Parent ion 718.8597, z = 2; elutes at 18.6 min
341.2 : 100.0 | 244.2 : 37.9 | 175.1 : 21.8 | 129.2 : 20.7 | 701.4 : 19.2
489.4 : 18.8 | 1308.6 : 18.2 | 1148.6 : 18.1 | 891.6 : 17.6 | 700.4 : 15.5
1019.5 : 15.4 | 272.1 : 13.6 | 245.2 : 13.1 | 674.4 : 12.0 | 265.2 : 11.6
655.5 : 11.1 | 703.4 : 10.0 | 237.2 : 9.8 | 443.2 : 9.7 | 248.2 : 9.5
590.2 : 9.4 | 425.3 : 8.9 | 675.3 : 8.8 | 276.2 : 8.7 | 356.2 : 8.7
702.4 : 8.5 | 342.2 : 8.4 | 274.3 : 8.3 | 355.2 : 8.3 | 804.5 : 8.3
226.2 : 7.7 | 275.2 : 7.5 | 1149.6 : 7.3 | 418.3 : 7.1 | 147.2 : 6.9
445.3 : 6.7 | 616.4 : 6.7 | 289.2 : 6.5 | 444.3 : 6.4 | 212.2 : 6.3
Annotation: 175.1 y1 +R; 274.3 y2 +V; 444.3 y4 +LG; 616.4 y6 +AT; 703.4 y7 +S; 804.5 y8 +T; 891.6 y9 +S; 1019.5 y10 +Q; 1148.6 y11 +E; 1308.6 y12 +C[Carbamidomethyl]; 289.2 b2 +KC[Carbamidomethyl]; 418.3 b3 +E; 272.1 b2-17; 1149.6 y11 M+1
Shortlist:
1. KC[Carbamidomethyl]EQSTSATLGVR (secure, 99%)
Mass error: -2.8 ppm
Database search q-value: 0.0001
Protein's organism: Homo sapiens
Neutral mass: 1435.705 Da

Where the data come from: The sample comes from Homo sapiens. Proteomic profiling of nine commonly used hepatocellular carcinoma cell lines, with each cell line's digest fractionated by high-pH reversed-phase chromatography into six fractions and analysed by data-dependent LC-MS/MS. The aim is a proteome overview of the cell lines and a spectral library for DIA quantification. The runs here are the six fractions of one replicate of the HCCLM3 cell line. Sample conditions: run type: fraction series; strain: HCCLM3; material: cultured cells; health: hepatocellular carcinoma; medium: DMEM with 10% fetal bovine serum; extract: whole-cell lysate tryptic peptides, high-pH reversed-phase fractionated; fraction: 3. Protease used: trypsin. MS2 spectra: HCD, acquired on Q Exactive HF. MS2 resolution: low (0.5 m/z tolerance).